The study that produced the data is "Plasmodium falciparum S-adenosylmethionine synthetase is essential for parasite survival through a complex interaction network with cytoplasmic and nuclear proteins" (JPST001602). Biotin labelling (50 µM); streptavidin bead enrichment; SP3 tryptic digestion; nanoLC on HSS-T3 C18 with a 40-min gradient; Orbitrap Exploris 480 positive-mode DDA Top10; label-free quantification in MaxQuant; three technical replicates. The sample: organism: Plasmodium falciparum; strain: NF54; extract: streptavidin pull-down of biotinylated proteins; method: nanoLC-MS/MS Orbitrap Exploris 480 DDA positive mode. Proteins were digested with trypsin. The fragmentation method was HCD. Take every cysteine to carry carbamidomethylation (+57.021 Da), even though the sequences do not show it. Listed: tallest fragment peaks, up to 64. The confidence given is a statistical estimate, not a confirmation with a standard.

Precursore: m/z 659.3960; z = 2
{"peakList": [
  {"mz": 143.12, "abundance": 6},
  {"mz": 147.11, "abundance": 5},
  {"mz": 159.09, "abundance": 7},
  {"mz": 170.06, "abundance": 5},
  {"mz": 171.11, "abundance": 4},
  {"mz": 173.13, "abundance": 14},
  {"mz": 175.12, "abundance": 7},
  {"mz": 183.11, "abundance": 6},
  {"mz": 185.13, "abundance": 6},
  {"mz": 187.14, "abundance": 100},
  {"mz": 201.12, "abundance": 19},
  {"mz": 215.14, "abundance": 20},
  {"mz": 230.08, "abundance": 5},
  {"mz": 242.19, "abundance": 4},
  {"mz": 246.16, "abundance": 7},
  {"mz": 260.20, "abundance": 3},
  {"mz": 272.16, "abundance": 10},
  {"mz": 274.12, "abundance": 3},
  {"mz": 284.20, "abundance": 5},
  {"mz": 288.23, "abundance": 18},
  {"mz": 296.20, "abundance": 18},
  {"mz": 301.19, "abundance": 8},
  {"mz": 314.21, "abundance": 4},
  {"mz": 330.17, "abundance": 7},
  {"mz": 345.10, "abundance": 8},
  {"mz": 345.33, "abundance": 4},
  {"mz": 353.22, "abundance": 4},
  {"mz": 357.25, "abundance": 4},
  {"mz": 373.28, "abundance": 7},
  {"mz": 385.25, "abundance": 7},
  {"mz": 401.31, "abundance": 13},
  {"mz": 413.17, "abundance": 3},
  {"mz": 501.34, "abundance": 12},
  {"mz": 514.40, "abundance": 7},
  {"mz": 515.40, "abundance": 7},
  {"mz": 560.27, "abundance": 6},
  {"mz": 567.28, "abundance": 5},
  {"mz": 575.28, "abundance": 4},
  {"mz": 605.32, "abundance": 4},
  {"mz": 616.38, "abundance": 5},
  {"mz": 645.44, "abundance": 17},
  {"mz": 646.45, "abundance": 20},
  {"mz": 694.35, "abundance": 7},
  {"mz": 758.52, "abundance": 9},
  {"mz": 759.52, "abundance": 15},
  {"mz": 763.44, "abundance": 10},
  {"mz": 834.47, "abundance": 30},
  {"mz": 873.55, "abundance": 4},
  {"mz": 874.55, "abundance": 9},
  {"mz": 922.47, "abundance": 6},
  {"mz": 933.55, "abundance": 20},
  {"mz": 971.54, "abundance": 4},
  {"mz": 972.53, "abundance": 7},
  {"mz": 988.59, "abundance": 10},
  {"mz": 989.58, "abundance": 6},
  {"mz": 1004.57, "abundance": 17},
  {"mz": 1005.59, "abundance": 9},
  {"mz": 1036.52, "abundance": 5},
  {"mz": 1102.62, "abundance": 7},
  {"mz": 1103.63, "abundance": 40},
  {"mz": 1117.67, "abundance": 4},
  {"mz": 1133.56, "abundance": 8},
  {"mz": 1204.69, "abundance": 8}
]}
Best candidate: ISLAVAFDGALLK (prob. 99%)
Intensity explained: 32%
Cleavages seen: 11 of 12
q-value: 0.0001
Order taken from the database: G9-A10
Fragment ions:
147.11 → y1
173.13 → a2
183.11 → b2-H2O
201.12 → b2
242.19 → y2-H2O
260.20 → y2
272.16 → int(SLA)
284.20 → int(LAV)
296.20 → b3-H2O
314.21 → b3
357.25 → a4
373.28 → y3
385.25 → b4
501.34 → y5
616.38 → y6
763.44 → y7
834.47 → y8
933.55 → y9
1004.57 → y10
1117.67 → y11
1204.69 → y12